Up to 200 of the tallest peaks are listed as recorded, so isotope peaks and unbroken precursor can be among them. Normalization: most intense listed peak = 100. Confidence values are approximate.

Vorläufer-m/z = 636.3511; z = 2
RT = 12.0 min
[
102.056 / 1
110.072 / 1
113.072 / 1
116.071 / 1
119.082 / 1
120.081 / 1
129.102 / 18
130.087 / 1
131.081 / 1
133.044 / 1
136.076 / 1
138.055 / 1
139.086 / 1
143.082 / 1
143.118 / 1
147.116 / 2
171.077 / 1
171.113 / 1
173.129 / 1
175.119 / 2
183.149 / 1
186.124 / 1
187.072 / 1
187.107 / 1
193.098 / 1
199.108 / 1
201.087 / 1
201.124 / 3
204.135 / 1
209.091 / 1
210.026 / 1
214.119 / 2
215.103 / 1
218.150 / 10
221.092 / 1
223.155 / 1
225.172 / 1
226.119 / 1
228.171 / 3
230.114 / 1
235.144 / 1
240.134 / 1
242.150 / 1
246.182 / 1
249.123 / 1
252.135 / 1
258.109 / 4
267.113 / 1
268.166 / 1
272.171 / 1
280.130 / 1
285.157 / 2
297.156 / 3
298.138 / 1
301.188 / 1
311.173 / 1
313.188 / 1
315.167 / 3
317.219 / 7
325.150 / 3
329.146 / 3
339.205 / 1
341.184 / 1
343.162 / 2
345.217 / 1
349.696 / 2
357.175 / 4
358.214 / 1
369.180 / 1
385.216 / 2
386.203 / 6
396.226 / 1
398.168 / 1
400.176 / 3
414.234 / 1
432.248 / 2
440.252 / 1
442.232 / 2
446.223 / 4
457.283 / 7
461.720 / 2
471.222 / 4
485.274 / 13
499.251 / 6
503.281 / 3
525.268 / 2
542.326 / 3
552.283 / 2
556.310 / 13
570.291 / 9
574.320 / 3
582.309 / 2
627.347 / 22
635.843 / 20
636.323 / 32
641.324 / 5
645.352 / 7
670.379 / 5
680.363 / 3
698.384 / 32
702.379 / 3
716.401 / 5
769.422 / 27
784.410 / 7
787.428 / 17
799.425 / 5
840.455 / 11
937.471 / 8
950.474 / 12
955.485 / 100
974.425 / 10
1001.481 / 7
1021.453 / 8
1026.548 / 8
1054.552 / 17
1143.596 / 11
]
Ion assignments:
955.49: b11
698.38: b8
769.42: b9
627.35: b7
1054.55: b12
787.43: y9
485.27: b5
556.31: b6
1143.60: y13
840.46: b10
218.15: y2
937.47: b11-H2O
317.22: y3
645.35: y7
386.20: b4
716.40: y8
258.11: int(GEA)
357.18: int(GEAV)
503.28: y5
297.16: b3-H2O
574.32: y6
329.15: int(AAAD)
315.17: b3
228.17: int(VK)
201.12: y2-NH3
385.22: b9(2+)
285.16: int(AAAA)
432.25: y4
349.70: b8(2+)
214.12: int(AAA)
369.18: b4-NH3
313.19: int(AVAA)
186.12: b2
143.12: int(AV-CO)
171.11: int(AV)
414.23: y4-H2O
242.15: int(AVA)
187.07: int(GE)
201.09: int(EA)
341.18: b8-NH3(2+)
215.10: int(DV)
298.14: b3-NH3
143.08: int(AA)
102.06: immonium E
187.11: int(DV-CO)
Proposed sequence: KGEAVAAAAADVKA
Posterior probability: 0.99
Not ruled out: n/a
Formula: C54H94N16O19; Calculated mass: 1270.6881 Da; Share of listed intensity explained: 62%; Cleavages seen: 12 of 13; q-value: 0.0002; Protein match: threonine--tRNA ligase (PPAR00522_LOCUS19218, A0A7S0VMW3); Protein positions: 734-747; Order not fixed by the main ion series: K13-A14

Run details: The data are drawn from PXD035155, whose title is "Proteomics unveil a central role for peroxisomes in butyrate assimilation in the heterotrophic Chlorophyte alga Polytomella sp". This sample is of Polytomella sp. SAG 198.80 origin. Sample conditions: strain: SAG 198.80; material: cells; medium: HAP medium with acetate (1 gC/L); time: exponential growth phase. Digestion: trypsin. Instrument of acquisition: Q Exactive HF.